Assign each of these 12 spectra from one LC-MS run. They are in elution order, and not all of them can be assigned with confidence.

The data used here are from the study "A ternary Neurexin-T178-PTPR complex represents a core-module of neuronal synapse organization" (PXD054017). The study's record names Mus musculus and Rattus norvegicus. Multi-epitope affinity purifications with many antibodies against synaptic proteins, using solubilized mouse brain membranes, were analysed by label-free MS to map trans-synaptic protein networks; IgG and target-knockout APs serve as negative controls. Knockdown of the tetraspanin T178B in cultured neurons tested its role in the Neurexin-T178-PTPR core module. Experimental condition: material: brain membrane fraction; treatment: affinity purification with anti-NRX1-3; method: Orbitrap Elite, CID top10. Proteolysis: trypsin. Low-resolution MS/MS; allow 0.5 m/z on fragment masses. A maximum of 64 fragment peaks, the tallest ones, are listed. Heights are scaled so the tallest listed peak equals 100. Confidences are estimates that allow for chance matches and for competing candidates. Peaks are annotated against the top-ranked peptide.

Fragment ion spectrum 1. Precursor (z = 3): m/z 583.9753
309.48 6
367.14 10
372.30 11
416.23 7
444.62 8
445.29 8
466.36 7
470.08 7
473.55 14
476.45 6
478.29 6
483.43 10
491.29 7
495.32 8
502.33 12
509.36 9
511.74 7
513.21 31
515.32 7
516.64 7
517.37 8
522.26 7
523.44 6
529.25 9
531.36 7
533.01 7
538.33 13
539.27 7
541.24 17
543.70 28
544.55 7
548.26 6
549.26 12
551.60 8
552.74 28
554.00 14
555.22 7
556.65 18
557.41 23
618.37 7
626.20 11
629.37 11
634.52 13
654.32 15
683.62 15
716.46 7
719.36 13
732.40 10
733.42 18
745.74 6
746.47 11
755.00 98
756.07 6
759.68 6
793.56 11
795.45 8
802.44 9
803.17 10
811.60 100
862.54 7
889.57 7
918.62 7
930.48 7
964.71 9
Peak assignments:
m/z 811.60: y15^2+
m/z 755.00: y14^2+
m/z 733.42: y6
m/z 634.52: y11^2+
m/z 719.36: y13^2+ or a7
m/z 502.33: y9^2+
m/z 372.30: y3-NH3
m/z 793.56: b15-H2O^2+
m/z 367.14: b4-NH3 or y6^2+
m/z 483.43: b5
m/z 509.36: b10^2+
m/z 802.44: b15^2+ or y15-H2O^2+
m/z 445.29: y8^2+
m/z 918.62: b9
m/z 889.57: y8
m/z 618.37: y5
m/z 466.36: b5-NH3
Possible peptides:
1) KLAAVTYNGVDNN[Deamidated]KNK, 0.45
2) KLAAVTYNGVDNNKN[Deamidated]K, 0.35
3) KLAAVTYNGVDN[Deamidated]NKNK, 0.15

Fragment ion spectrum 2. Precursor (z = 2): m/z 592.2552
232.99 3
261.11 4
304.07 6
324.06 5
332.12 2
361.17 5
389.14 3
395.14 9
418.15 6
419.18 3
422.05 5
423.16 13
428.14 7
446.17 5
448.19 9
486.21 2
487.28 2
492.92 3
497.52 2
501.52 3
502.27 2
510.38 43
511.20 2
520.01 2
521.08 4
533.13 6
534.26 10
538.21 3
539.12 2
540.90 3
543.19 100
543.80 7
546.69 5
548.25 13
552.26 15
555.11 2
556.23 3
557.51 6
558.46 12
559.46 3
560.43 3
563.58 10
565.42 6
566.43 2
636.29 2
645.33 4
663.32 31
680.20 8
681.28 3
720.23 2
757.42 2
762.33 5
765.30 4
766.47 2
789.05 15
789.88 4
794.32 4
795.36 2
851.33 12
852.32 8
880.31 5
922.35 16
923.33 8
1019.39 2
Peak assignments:
m/z 510.38: y9^2+
m/z 923.33: y8
m/z 680.20: y5
m/z 533.13: y4
m/z 418.15: y3
m/z 880.31: b8
m/z 361.17: a4
m/z 261.11: b2
m/z 389.14: b4
m/z 681.28: y5 iso1
m/z 232.99: a2
m/z 419.18: y3 iso1
m/z 486.21: b5-H2O
m/z 332.12: b3
Possible peptides:
1) YPAGN[Deamidated]FDNER, 0.55
2) YPAGNFDN[Deamidated]ER, 0.40

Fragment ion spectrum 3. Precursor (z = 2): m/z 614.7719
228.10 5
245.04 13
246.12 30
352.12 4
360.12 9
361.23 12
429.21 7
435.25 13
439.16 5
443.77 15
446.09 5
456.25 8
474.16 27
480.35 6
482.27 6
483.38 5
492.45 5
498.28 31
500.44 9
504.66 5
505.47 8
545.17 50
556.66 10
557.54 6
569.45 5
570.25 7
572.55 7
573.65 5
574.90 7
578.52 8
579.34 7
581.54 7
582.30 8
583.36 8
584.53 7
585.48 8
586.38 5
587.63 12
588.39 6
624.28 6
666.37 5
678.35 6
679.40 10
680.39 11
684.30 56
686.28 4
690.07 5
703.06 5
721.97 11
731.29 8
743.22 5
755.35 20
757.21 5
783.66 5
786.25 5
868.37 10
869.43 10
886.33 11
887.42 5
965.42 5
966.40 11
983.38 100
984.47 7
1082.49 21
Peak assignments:
m/z 983.38: b8
m/z 684.30: y5
m/z 545.17: b5
m/z 498.28: y4
m/z 246.12: y2
m/z 474.16: b4
m/z 1082.49: b9
m/z 755.35: y6
m/z 245.04: b2
m/z 435.25: y7^2+
m/z 361.23: y3
m/z 966.40: b8-NH3 or y8-H2O
m/z 868.37: b7
m/z 869.43: y7
m/z 360.12: b3
m/z 731.29: b6
m/z 456.25: b4-H2O
m/z 480.35: y4-H2O
m/z 446.09: a4
m/z 228.10: b2-NH3
m/z 965.42: b8-H2O
m/z 666.37: y5-H2O
Possible peptides:
1) FN[Ammonia-loss]DNAWHDVK, 0.75

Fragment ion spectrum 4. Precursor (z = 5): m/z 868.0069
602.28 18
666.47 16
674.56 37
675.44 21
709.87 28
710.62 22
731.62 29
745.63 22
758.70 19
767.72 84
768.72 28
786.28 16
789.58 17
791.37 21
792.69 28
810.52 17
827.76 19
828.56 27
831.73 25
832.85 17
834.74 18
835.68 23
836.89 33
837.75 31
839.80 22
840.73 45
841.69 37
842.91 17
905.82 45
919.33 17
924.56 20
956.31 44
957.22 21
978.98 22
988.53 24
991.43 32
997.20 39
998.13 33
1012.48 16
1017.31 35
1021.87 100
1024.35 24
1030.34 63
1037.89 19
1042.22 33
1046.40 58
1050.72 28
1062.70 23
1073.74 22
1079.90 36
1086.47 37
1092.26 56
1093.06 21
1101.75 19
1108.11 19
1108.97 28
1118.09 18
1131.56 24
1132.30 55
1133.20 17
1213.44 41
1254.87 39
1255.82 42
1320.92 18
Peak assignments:
m/z 1021.87: b20^2+
m/z 1213.44: b23^2+
m/z 674.56: b13^2+ or y5
m/z 731.62: b14^2+
m/z 709.87: y12^2+
m/z 988.53: y8
m/z 1131.56: b22^2+
m/z 1062.70: b11
m/z 666.47: y11^2+
Possible peptides:
1) GPVGDSHLGEIWVNSPHTASGYYTIYDSETLQADHFNTR as its M+1 isotope, 0.85

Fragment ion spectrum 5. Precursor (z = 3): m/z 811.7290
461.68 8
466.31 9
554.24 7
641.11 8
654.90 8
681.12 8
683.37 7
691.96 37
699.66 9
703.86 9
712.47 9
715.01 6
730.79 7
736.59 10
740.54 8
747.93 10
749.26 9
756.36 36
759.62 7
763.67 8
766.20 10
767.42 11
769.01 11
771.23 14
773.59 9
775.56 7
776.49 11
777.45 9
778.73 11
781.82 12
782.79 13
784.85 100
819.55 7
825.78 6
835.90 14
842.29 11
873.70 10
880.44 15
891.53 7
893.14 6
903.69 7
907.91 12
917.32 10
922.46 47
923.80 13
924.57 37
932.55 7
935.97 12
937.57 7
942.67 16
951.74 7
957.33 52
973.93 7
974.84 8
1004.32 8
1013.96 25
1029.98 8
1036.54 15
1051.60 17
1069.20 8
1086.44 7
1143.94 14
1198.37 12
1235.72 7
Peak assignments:
m/z 922.46: y8
m/z 691.96: b12^2+
m/z 756.36: b13^2+
m/z 1051.60: y9
m/z 1036.54: b9
m/z 1143.94: b20^2+
m/z 835.90: y14^2+
m/z 1198.37: y10
m/z 749.26: y13^2+
m/z 699.66: y12^2+
m/z 554.24: b10^2+
m/z 937.57: b8
m/z 1235.72: b11
m/z 932.55: b17-H2O^2+
Possible peptides:
1) HADVLNLC[Propionamide]VAQFEPDSAEYIK, 0.40

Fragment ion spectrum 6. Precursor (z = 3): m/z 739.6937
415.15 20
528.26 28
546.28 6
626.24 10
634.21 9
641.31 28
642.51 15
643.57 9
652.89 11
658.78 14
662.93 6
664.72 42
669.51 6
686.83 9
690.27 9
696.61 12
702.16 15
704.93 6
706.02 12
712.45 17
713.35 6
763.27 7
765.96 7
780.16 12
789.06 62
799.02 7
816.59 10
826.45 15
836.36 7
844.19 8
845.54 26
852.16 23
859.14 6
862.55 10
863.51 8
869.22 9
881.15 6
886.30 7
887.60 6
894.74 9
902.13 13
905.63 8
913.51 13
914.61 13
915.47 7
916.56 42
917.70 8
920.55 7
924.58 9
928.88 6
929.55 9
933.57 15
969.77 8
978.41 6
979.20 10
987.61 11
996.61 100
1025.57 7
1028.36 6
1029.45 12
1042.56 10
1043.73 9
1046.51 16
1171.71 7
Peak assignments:
m/z 789.06: b15^2+
m/z 528.26: y5
m/z 641.31: y6
m/z 845.54: b16^2+
m/z 415.15: y4
m/z 712.45: y7
m/z 1046.51: b10
m/z 933.57: b9
m/z 642.51: y6 iso1
m/z 826.45: y8
m/z 902.13: b17^2+
m/z 913.51: y9
m/z 696.61: b13^2+
m/z 652.89: b12^2+
m/z 1042.56: y10
m/z 634.21: b6
m/z 1171.71: y11
m/z 836.36: b16-H2O^2+
m/z 928.88: y18^2+
m/z 713.35: y7 iso1
m/z 978.41: y19^2+
m/z 669.51: y13-H2O^2+
Possible peptides:
1) FNVGTDDIAIEESNAIIND[Dehydrated]GK, 0.85

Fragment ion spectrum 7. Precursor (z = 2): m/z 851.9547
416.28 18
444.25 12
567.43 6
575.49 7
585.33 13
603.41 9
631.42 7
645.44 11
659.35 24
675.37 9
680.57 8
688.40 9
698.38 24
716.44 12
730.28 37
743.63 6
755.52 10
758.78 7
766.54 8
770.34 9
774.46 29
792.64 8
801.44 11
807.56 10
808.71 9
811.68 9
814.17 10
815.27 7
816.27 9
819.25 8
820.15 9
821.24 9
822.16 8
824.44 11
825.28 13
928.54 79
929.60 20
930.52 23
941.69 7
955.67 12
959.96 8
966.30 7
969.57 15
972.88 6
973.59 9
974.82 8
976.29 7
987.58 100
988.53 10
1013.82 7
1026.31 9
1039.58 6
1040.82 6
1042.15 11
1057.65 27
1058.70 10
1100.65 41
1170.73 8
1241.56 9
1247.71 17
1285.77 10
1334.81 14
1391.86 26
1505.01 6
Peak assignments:
m/z 987.58: y10
m/z 1100.65: y11
m/z 730.28: y7
m/z 1391.86: y14
m/z 698.38: b7-H2O
m/z 659.35: y6
m/z 930.52: y9
m/z 1247.71: y12
m/z 969.57: y10-H2O
m/z 1334.81: y13
m/z 585.33: b6-H2O
m/z 444.25: y4
m/z 716.44: b7
m/z 801.44: y16^2+
m/z 988.53: y10 iso1
m/z 755.52: b8-H2O
m/z 688.40: a7
m/z 603.41: b6
m/z 973.59: b10
m/z 792.64: y16-H2O^2+
m/z 575.49: a6
m/z 1505.01: y15
Possible peptides:
1) TPIGSFLGSLASQPAT[Formyl]K, 0.60
2) TPIGSFLGSLAS[Formyl]QPATK, 0.25

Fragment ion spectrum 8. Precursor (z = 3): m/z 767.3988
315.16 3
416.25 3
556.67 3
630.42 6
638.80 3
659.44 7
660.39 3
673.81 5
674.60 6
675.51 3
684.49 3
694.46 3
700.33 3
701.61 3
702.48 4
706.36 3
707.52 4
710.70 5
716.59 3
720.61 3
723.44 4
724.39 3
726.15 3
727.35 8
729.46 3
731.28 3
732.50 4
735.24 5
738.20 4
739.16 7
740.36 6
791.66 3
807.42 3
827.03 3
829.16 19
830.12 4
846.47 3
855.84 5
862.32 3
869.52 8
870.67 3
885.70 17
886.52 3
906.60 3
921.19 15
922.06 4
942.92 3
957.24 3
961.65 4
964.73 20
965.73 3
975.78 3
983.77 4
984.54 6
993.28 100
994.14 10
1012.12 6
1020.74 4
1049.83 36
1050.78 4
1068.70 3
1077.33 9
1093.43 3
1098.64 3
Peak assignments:
m/z 993.28: y18^2+
m/z 1049.83: y19^2+
m/z 964.73: y17^2+
m/z 829.16: y14^2+
m/z 885.70: y15^2+
m/z 921.19: y16^2+
m/z 869.52: y8
m/z 659.44: y6
m/z 984.54: y9
m/z 630.42: y11^2+
m/z 315.16: b3
m/z 870.67: y8 iso1
m/z 416.25: y4
m/z 660.39: y6 iso1
Possible peptides:
1) NSLGSALYFSFKDPIQDGLAR as its M+1 isotope, 0.95

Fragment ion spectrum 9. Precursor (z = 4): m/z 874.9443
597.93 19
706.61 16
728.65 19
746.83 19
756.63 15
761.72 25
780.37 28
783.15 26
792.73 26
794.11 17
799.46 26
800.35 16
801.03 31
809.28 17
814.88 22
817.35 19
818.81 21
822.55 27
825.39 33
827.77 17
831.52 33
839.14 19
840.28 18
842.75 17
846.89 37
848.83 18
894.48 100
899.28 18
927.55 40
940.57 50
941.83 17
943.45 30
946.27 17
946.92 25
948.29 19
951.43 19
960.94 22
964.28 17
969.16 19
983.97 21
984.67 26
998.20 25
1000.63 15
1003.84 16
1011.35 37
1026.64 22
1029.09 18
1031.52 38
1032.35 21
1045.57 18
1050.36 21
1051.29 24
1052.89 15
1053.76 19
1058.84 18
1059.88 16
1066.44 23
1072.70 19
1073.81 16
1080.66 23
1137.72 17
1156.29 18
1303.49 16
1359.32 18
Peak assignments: no ion series assigned
Possible peptides: no confident match

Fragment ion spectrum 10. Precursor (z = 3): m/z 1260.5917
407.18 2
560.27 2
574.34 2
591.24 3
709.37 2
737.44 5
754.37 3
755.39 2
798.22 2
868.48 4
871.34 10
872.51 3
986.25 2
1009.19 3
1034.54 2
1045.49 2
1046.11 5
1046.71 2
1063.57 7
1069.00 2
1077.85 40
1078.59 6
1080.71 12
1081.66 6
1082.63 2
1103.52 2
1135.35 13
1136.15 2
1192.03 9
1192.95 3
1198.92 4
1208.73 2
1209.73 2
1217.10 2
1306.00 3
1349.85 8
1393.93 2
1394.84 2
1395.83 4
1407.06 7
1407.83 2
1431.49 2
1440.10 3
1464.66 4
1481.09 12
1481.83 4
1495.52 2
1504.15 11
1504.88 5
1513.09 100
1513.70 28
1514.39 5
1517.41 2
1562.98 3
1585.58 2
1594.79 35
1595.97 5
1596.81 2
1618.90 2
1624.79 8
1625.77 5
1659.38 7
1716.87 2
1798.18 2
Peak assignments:
m/z 1077.85: y18^2+
m/z 1594.79: y27^2+
m/z 1513.70: y26^2+
m/z 1504.15: b26-NH3^2+ or y26-H2O^2+
m/z 871.34: y22^3+
m/z 1192.03: y20^2+
m/z 1349.85: b23^2+ or y23^2+
m/z 1624.79: b14
m/z 1625.77: b14 iso1
m/z 737.44: b6-NH3
m/z 1481.83: a13
m/z 1464.66: y25^2+
m/z 1395.83: y11
m/z 754.37: b6
m/z 574.34: b5-NH3
Possible peptides:
1) LAYNEYPDDSLDLDPSM[Oxidation]LDSIWKPDLFFAN[Deamidated]EK as its M+1 isotope, 0.85

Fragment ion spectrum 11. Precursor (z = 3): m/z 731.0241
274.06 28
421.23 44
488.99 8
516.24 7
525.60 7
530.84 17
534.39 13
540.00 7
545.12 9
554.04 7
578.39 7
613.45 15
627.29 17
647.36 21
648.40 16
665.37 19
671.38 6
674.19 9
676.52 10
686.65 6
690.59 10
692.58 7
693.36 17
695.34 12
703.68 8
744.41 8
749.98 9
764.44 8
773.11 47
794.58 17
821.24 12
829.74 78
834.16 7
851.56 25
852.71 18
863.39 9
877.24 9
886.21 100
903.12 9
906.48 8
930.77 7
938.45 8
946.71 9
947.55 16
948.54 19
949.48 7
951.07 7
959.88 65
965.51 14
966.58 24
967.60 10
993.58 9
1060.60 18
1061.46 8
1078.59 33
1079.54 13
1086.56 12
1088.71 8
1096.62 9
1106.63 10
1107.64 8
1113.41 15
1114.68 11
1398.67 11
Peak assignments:
m/z 886.21: b16^2+
m/z 829.74: b15^2+
m/z 959.88: b17^2+
m/z 773.11: b14^2+
m/z 421.23: y4
m/z 1078.59: b10
m/z 851.56: y8
m/z 966.58: y9
m/z 647.36: y6
m/z 948.54: y9-H2O or b9-NH3
m/z 1060.60: b10-H2O
m/z 530.84: b10-H2O^2+
m/z 794.58: y7
m/z 947.55: b9-H2O
m/z 613.45: b11^2+
m/z 965.51: b9
m/z 534.39: y5
m/z 1079.54: b10 iso1
m/z 967.60: y9 iso1
m/z 690.59: b13-H2O^2+
m/z 877.24: b16-H2O^2+
m/z 1061.46: b10-H2O iso1
m/z 692.58: b6
m/z 540.00: b10^2+
Possible peptides:
1) IYQGTEADSIFS[Formyl]GFLIFPSA, 0.85

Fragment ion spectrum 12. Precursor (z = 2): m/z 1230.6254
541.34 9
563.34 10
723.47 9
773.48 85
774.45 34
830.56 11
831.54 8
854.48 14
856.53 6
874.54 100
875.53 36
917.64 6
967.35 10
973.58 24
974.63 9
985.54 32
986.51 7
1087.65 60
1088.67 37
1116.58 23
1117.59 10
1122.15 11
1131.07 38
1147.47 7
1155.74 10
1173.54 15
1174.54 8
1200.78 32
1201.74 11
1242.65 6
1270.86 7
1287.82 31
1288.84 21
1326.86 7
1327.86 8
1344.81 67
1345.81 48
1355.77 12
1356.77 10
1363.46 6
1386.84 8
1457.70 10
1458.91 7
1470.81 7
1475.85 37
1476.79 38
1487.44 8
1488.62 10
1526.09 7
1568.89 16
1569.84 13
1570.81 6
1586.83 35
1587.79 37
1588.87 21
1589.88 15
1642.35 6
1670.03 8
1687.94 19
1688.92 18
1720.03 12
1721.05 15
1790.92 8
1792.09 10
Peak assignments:
m/z 874.54: y8
m/z 773.48: y7
m/z 1344.81: y13
m/z 1087.65: y10
m/z 1345.81: y13 iso1
m/z 1131.07: y22^2+
m/z 1476.79: y14 iso1
m/z 1088.67: y10 iso1
m/z 1475.85: y14
m/z 1587.79: b16 iso1
m/z 875.53: y8 iso1
m/z 1586.83: b16
m/z 774.45: y7 iso1
m/z 1200.78: y11
m/z 985.54: b10
m/z 1287.82: y12
m/z 973.58: y9
m/z 1116.58: b11
m/z 1288.84: y12 iso1
m/z 1588.87: y15
m/z 1687.94: b17
m/z 1688.92: b17 iso1
m/z 1568.89: b16-H2O
m/z 1721.05: y16 iso1
m/z 1589.88: y15 iso1
m/z 1173.54: b12
m/z 854.48: b9-H2O
m/z 1355.77: b14-H2O
m/z 1720.03: y16
m/z 1201.74: y11 iso1
m/z 1117.59: b11 iso1
m/z 1792.09: y17 iso1
m/z 563.34: y5
m/z 1356.77: b14-H2O iso1
m/z 723.47: b8-H2O
m/z 974.63: y9 iso1
m/z 1790.92: y17
m/z 1174.54: b12 iso1
m/z 1326.86: y13-H2O
m/z 986.51: b10 iso1
m/z 1270.86: y12-NH3
m/z 1470.81: b15-NH3
m/z 1242.65: b13-H2O
m/z 856.53: y8-H2O
Possible peptides:
1) EAPGMALAMLMGSLNVTPLGMLSR, 0.99